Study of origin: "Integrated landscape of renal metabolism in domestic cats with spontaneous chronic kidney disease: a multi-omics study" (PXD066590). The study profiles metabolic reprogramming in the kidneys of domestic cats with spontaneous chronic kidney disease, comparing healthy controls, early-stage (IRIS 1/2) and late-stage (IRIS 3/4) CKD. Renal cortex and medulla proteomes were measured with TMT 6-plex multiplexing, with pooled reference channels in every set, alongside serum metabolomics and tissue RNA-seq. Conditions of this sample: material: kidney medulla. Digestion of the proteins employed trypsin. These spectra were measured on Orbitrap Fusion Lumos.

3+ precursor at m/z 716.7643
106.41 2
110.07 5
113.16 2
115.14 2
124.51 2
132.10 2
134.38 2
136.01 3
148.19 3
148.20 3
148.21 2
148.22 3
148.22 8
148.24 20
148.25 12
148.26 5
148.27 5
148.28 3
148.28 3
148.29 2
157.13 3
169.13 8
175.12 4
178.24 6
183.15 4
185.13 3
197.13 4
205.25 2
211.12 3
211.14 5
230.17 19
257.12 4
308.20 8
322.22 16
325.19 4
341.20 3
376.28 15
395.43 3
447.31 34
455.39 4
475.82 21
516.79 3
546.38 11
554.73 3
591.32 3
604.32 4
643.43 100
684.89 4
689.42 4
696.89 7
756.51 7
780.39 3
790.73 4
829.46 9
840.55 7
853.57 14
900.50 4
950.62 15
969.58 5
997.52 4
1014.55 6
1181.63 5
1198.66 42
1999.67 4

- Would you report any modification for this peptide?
  Yes. Present: a TMT 6/10/11-plex tag on K6 and a TMT 6/10/11-plex tag on K16.

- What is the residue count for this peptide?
  16 residues long.

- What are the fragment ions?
  376.28 y_1 | 447.31 y_2 | 546.38 y_3 | 643.43 y_4 | 322.22 y_4 2+ | 756.51 y_5 | 853.57 y_6 | 950.62 y_7 | 475.82 y_7 2+ | 185.13 b_2 | 840.55 b_6 | 969.58 b_7 | 1198.66 b_9 | 696.89 b_11 2+ | 1181.63 b_9-NH3 | 591.32 b_9-NH3 2+ | 157.13 a_2 | 169.13 int PV-CO | 183.15 int PI-CO | 197.13 int PV | 211.14 int PI | 257.12 int ANA | 308.20 int PPI | 230.17 cleaved tag

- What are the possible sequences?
  IANALK(tmt)ENDPPIPVAK(tmt), 0.99